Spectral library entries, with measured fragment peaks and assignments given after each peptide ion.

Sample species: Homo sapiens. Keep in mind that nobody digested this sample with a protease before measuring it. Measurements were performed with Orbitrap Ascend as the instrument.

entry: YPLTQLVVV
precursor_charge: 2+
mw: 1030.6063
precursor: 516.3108
716.399 = 1.000 "b6" | 815.467 = 0.748 "b7" | 767.479 = 0.609 | 217.155 = 0.506 "y2" | 603.314 = 0.351 "b5"
188.071 = 0.318 | 652.405 = 0.314 "int(PLTQLV)" | 636.384 = 0.282 | 553.336 = 0.255 "int(PLTQL)" | 826.495 = 0.218
688.403 = 0.213 "a6" | 120.081 = 0.212 | 654.392 = 0.205 | 787.473 = 0.180 "a7" | 713.412 = 0.178
866.549 = 0.174 | 440.252 = 0.165 "int(PLTQ)" | 118.086 = 0.160 "y1" | 797.457 = 0.138 "b7-H2O" | 739.486 = 0.131
698.388 = 0.121 "b6-H2O" | 914.543 = 0.115 "b8" | 205.097 = 0.111 | 166.087 = 0.098 | 294.182 = 0.094 "int(PLT-H2O)"
770.446 = 0.092 | 498.167 = 0.090 | 798.449 = 0.088 | 318.695 = 0.076 | 800.478 = 0.076
312.192 = 0.070 "int(PLT)" | 848.477 = 0.065 | 171.149 = 0.065 | 341.219 = 0.059 "int(QLV)" | 751.471 = 0.056
702.383 = 0.056 | 766.410 = 0.054 | 343.198 = 0.051 "int(LTQ)" | 265.155 = 0.050 | 585.303 = 0.050 "b5-H2O"
136.076 = 0.049 "imm(Y)" | 374.208 = 0.046 "b3" | 442.265 = 0.046 "int(TQLV)" | 525.341 = 0.046 | 687.398 = 0.044
475.255 = 0.044 "b4" | 146.060 = 0.044 | 457.244 = 0.044 "b4-H2O" | 183.149 = 0.043 | 422.240 = 0.042
699.379 = 0.042 | 634.392 = 0.040 | 233.129 = 0.040 "a2" | 685.419 = 0.039 | 555.293 = 0.038
860.528 = 0.035 | 567.361 = 0.035 | 671.377 = 0.035 | 535.324 = 0.035 | 133.086 = 0.035
504.284 = 0.034 | 159.092 = 0.034 | 838.551 = 0.033 | 575.322 = 0.033 "a5"
$$$$
Posterior probability: 99%

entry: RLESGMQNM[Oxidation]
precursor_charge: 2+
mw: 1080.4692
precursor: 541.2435
802.388 = 1.000 "b7" | 674.328 = 0.837 "b6" | 917.419 = 0.457 | 916.431 = 0.347 "b8" | 280.096 = 0.327 "y2"
543.289 = 0.243 "b5" | 166.054 = 0.233 "y1" | 374.102 = 0.226 | 692.359 = 0.212 | 774.393 = 0.186 "a7"
646.339 = 0.176 "a6" | 263.069 = 0.159 "y2-NH3" | 1000.453 = 0.150 | 532.239 = 0.136 "prec-H2O++" | 933.313 = 0.119
112.051 = 0.116 | 399.235 = 0.109 "b3" | 444.744 = 0.102 | 705.323 = 0.096 | 888.436 = 0.090 "a8"
129.102 = 0.083 | 139.073 = 0.082 | 373.118 = 0.079 | 277.138 = 0.074 | 192.076 = 0.072
489.175 = 0.071 | 486.268 = 0.059 "b4" | 182.045 = 0.059 | 458.722 = 0.058 "b8++" | 459.208 = 0.057
187.144 = 0.057 | 458.231 = 0.056 | 390.147 = 0.054 "y3-H2O" | 120.081 = 0.053 | 199.072 = 0.053
450.207 = 0.052 "b8-NH3++" | 136.076 = 0.052 | 399.625 = 0.049 | 691.354 = 0.047 | 244.093 = 0.046
474.173 = 0.046 | 240.099 = 0.045 | 483.716 = 0.045 | 258.109 = 0.045 | 127.072 = 0.045
391.128 = 0.039 "y3-NH3" | 262.085 = 0.038 "y2-H2O" | 418.431 = 0.037 | 341.080 = 0.036 | 270.192 = 0.035 "b2"
371.561 = 0.034 | 227.067 = 0.034 | 220.651 = 0.033 | 110.071 = 0.033 | 467.662 = 0.032
225.010 = 0.031 | 501.231 = 0.029 | 225.268 = 0.029 | 164.304 = 0.026
$$$$
Posterior probability: 99%